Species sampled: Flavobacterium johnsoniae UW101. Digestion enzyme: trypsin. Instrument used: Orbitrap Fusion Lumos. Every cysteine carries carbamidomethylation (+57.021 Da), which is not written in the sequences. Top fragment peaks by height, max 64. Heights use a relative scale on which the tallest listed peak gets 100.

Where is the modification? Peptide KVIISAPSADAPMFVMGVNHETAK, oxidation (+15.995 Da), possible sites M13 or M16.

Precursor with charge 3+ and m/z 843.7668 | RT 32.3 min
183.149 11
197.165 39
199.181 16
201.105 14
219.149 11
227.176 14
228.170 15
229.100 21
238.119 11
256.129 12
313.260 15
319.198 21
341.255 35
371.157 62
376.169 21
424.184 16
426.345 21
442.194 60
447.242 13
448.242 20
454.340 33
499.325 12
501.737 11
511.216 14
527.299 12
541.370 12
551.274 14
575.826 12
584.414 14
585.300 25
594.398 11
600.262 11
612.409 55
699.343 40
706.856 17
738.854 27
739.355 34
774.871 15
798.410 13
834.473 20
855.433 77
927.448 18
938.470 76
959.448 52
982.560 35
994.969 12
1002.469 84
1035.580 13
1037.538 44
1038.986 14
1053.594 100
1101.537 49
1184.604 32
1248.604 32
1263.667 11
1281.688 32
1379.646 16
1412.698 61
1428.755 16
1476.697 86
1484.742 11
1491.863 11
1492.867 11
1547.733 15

y9+ at 1002.469, y10+ at 1101.537 and y11+ at 1248.604 can be matched with the modification on M16, but not with it on M13. M16 is the modified position, so the peptide reads KVIISAPSADAPMFVM(+15.99)GVNHETAK.

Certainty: 0.99
Explained peaks:
319.198  y3+
448.242  y4+
585.300  y5+
699.343  y6+
798.410  y7+
855.433  y8+
1002.469  y9+
501.737  y9++
1101.537  y10+
551.274  y10++
1248.604  y11+
1379.646  y12+
1476.697  y13+
738.854  y13++
1547.733  y14+
959.448  y18++
994.969  y19++
228.170  b2+
341.255  b3+
454.340  b4+
541.370  b5+
612.409  b6+
982.560  b10+
1053.594  b11+
527.299  b11++
575.826  b12++
1281.688  b13+
1428.755  b14+
938.470  y9-CH4SO+
1037.538  y10-CH4SO+
1184.604  y11-CH4SO+
1412.698  y13-CH4SO+
706.856  y13-CH4SO++
927.448  y18-CH4SO++
594.398  b6-H2O+
1035.580  b11-H2O+
1263.667  b13-H2O+
313.260  a3+
426.345  a4+
584.414  a6+
199.181  internal-II-CO
201.105  internal-PM-CO
227.176  internal-II
229.100  internal-PM
238.119  internal-SAP-H2O
256.129  internal-SAP
371.157  internal-PSAD
376.169  internal-PMF
442.194  internal-PSADA
739.355  y13++ iso1